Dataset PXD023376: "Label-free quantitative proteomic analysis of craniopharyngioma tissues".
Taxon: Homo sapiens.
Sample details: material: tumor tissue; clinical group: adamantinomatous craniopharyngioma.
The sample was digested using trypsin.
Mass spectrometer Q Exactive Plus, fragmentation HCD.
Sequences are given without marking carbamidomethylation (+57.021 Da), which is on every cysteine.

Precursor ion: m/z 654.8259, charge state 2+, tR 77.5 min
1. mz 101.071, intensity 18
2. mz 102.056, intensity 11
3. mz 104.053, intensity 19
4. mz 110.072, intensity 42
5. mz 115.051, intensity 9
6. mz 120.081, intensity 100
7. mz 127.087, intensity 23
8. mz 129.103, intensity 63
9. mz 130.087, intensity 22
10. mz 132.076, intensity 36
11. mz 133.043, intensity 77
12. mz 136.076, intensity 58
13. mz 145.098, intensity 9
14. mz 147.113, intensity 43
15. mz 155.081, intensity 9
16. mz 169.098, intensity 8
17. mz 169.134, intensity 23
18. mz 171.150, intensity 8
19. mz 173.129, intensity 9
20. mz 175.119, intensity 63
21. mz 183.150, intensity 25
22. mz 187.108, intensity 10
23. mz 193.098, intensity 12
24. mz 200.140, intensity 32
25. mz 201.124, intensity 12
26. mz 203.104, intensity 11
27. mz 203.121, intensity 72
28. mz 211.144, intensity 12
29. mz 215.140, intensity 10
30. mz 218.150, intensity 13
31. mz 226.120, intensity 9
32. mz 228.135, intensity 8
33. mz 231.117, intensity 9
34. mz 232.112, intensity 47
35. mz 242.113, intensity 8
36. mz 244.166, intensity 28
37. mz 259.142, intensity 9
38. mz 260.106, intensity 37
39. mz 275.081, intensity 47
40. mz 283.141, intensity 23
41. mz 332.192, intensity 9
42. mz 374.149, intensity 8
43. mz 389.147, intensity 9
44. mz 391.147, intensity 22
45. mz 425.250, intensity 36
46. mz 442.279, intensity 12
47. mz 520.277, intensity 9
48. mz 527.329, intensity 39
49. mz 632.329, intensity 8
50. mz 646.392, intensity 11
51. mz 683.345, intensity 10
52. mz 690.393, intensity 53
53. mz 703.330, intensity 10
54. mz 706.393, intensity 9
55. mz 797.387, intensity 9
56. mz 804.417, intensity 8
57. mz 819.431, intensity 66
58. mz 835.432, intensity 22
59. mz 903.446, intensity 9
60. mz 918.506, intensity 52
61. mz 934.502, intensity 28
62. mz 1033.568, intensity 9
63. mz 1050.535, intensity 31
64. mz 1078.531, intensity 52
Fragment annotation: y1+ +R at 175.12; y5+ at 527.33; y6+ +Y at 690.39; y7+ +E at 819.43; y8+ +V at 918.51; y9+ +C at 1078.53; b2+ +MV at 231.12; b3+ +C at 391.15; a2+ at 203.12; internal CVE at 389.15; Imm-E at 102.06; Imm-M at 104.05; Imm-C(cam) at 133.04; Imm-Y at 136.08
First choice: MVCVEYPGVVR (0.99)
Calculated mass: 1307.6366 Da
Share of listed intensity explained: 37%
Backbone bonds with an ion: 6 of 10
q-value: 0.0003
From protein: General transcription factor 3C polypeptide 5 (GTF3C5, Q9Y5Q8)
Measured neutral mass: 1307.637 Da
Order taken from the database: M1-V2, P7-V10